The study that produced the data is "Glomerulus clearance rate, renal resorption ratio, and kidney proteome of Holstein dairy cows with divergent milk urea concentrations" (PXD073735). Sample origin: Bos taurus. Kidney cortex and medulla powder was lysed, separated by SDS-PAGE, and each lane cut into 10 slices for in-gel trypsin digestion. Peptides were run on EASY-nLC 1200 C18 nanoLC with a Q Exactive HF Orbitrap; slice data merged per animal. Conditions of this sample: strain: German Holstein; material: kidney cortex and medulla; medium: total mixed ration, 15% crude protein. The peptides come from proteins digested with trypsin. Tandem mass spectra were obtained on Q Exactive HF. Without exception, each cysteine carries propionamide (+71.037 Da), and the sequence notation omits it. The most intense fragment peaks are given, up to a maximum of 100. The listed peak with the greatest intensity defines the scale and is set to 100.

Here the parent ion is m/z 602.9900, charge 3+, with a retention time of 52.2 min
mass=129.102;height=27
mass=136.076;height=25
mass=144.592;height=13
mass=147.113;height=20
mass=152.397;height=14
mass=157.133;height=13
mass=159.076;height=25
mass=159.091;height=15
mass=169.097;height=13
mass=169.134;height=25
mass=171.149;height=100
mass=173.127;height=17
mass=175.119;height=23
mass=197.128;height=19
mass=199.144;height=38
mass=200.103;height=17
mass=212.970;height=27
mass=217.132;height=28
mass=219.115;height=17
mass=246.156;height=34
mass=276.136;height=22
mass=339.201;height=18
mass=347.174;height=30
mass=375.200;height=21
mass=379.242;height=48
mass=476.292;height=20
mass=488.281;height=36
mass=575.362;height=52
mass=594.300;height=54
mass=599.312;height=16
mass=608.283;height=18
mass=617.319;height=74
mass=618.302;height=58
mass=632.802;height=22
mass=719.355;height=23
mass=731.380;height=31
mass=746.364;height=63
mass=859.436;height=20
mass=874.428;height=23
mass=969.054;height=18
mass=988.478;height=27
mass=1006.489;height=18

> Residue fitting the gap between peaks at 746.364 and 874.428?
Delta = 128.064; match: glutamine (Q) (residue mass 128.059).

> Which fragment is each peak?
175.119,y1+
246.156,y2+
375.200,y3+
488.281,y4+
617.319,y5+
746.364,y6+
874.428,y7+
988.478,y8+
379.242,b3+
476.292,b4+
575.362,b5+
599.312,y5-H2O+
608.283,y10-NH3++

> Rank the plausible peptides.
KIHPVPFNQEELEAR (confident, 99%)

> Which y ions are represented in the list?
y1, y2, y3, y4, y5, y6, y7 and y8.

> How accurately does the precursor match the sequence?
theoretical_mz=602.9881; error=+3.2 ppm.